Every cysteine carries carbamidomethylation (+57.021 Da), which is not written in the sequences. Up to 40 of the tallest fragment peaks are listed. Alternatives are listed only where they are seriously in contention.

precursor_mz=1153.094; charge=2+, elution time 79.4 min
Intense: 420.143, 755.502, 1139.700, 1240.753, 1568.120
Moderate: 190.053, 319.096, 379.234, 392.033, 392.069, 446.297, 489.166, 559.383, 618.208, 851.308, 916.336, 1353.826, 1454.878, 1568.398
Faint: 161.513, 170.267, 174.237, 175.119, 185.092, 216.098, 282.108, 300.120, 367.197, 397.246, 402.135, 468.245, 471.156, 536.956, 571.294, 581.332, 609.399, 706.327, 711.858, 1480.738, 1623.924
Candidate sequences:
  (ac)-M(ox)ETSENTTITPSSIPVLSLVK (almost certain)
Mods: acetylation on the N-terminus and oxidation on M1; Calculated mass: 2304.1770 Da; Backbone bonds with an ion: 10 of 20; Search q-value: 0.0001; Residues the ladder does not order: S4-T7, P11-I14, P15-V16, S18-K21
Fragment assignments: 446.297 [y4]; 559.383 [y5]; 755.502 [y7]; 1139.700 [y11]; 1240.753 [y12]; 1353.826 [y13]; 1454.878 [y14]; 190.053 [b1]; 319.096 [b2]; 420.143 [b3]; 851.308 [b7]; 402.135 [b3-H2O]; 489.166 [b4-H2O]; 618.208 [b5-H2O]; 185.092 [internal PS]; 216.098 [internal NT]; 397.246 [internal SIPV]; 581.332 [internal PSSIPV]; 609.399 [internal PVLSLV]

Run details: Sample origin: Schistosoma mansoni. The proteins underwent trypsin digestion.